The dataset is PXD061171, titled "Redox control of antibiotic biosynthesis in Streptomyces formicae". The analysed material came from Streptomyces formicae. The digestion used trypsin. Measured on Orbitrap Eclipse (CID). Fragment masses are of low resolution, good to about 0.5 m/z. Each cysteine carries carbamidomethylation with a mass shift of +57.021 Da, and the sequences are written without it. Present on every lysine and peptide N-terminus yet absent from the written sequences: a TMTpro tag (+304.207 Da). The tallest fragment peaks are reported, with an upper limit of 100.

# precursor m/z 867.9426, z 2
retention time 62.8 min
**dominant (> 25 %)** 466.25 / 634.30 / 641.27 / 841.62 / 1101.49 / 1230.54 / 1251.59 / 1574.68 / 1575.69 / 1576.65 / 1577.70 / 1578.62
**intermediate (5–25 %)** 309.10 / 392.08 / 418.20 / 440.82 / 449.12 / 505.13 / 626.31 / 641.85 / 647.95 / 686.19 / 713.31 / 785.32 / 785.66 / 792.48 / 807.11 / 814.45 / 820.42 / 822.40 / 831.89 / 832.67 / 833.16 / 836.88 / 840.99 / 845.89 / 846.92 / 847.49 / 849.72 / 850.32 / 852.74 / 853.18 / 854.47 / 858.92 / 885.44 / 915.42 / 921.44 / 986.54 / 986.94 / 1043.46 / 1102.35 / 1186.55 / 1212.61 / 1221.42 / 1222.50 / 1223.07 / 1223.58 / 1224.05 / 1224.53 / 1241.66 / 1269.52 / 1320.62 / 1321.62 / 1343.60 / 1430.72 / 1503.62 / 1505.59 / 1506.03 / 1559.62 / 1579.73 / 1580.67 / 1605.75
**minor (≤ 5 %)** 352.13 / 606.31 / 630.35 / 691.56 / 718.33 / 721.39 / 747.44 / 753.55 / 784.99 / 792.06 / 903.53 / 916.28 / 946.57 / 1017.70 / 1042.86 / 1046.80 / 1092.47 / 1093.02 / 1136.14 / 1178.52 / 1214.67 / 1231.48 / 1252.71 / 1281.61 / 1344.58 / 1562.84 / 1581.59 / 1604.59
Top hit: SLEWTTSCPPPR (confident, 99%)
Formula: C70[13C]7H120N18[15N]2O23S
Monoisotopic mass: 1733.8731 Da
Precursor error: -1.4 ppm
Matched intensity: 30%
Source protein: Cytochrome c oxidase subunit 1 (KY5_7866c, A0A291QN16)
Location: 528-539
Precursor neutral mass: 1733.871 Da
Residues the ladder does not order: P9-R12
Marked peaks: 352.13: y3-NH3; 392.08: b1; 466.25: y4; 606.31: a3; 626.31: y5; 634.30: b3; 713.31: y6; 792.48: a4; 814.45: y7; 820.42: b4; 858.92: precursor-H2O 2+; 903.53: b5-H2O; 915.42: y8; 916.28: y8 iso1; 921.44: b5; 1101.49: y9; 1102.35: y9 iso1; 1212.61: y10-H2O; 1230.54: y10; 1231.48: y10 iso1; 1251.59: b8-H2O; 1252.71: b8-H2O iso1; 1269.52: b8; 1343.60: y11; 1344.58: y11 iso1